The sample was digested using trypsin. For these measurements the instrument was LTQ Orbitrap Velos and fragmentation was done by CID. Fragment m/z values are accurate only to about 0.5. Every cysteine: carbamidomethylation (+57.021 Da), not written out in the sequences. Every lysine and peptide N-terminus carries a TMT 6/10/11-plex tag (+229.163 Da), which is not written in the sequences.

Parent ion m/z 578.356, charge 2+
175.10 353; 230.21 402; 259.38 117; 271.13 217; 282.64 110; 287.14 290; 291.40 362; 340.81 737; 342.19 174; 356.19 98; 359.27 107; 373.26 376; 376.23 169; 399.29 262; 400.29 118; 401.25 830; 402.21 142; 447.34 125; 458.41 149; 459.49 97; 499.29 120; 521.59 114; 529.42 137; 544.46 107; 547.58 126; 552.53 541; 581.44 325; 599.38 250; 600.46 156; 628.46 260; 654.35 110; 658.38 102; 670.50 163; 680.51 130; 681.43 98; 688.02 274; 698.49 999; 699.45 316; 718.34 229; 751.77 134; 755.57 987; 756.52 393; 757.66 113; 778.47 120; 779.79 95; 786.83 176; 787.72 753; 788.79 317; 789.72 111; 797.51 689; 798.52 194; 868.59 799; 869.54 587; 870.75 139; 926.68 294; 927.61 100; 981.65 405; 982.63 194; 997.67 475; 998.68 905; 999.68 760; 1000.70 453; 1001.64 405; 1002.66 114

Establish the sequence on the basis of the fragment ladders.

A precursor at m/z 578.356 with charge 2+ means a neutral mass of 1154.697 Da.

Take water plus a proton (19.018) as the start and read the y series from the C-terminus:
y1 175.10: +156.08 = R
y3 359.27: +184.17 = possibly A + L/I, or P + S
y4 458.41: +99.14 = V
y6 658.38: +199.97 = possibly A + E, or L/I + S, or T + V
y7 755.57: +97.19 = P
y8 869.54: +113.97 = N
From: last y ion; to: whole peptide (MH+); difference: 286.16 = G with the terminal +229.16

Starting from a proton (1.007), the b series reads from the N-terminus:
b1 287.14: +286.13 = G with the terminal +229.16
b2 401.25: +114.11 = N
b4 599.38: +198.13 = possibly P + T, or V + V
b5 698.49: +99.11 = V
b6 797.51: +99.02 = V
b7 868.59: +71.08 = A
b8 981.65: +113.06 = L/I
MH+ minus water minus the last b ion: 156.04 = R

Joining the ladders at b 599.38 and y 658.38: 101.05 = T

The matching sequence is GNPTVVALR, which has a calculated mass of 1154.697 Da. The mass differences alone cannot distinguish L from I.

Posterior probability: 99%
Fragment ions: y1 at 175.10 | y3 at 359.27 | y4 at 458.41 | y6 at 658.38 | y7 at 755.57 | y8 at 869.54 | b1 at 287.14 | b2 at 401.25 | b4 at 599.38 | b5 at 698.49 | b6 at 797.51 | b7 at 868.59 | b8 at 981.65 | b5-H2O at 680.51 | a2 at 373.26 | b2 iso1 at 402.21 | b5 iso1 at 699.45 | y7 iso1 at 756.52 | b6 iso1 at 798.52 | b8 iso1 at 982.63